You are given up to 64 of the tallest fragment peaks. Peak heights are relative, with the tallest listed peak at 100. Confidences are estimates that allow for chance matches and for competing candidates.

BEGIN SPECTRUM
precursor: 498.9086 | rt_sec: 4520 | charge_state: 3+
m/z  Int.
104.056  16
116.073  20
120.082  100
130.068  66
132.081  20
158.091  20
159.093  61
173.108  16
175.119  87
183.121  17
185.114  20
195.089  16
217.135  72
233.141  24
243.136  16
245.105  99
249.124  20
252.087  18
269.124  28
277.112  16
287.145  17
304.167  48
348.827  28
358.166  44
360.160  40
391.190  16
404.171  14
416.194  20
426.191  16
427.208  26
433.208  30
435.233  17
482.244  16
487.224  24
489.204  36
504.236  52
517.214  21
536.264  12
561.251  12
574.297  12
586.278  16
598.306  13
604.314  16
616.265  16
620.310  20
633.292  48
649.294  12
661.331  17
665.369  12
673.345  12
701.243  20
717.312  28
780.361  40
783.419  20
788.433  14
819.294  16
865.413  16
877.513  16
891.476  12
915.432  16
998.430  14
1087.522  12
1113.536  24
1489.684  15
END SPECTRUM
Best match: MIDEILFEAEER 99%
PTMs: none | Molecular formula: C65H103N15O23S | Calculated monoisotopic mass: 1493.7072 Da | Error: -2.2 ppm | Intensity explained: 40% | Backbone bonds with an ion: 8 of 11 | From protein: Ribosome-recycling factor (frr, Q8NP03) | Observed mass: 1493.704 Da
Labelled peaks:
104.056 imm. M
120.082 imm. F
158.091 y1-NH3
175.119 y1
217.135 a2
304.167 y2
358.166 int. IDE
360.160 b3
433.208 y3
487.224 y4-NH3
489.204 b4
504.236 y4
616.265 y5-NH3
633.292 y5
673.345 y11-H2O++
780.361 y6

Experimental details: Species sampled: Corynebacterium glutamicum ATCC 13032. Enzyme used for proteolysis: trypsin. The instrument used was TripleTOF 6600.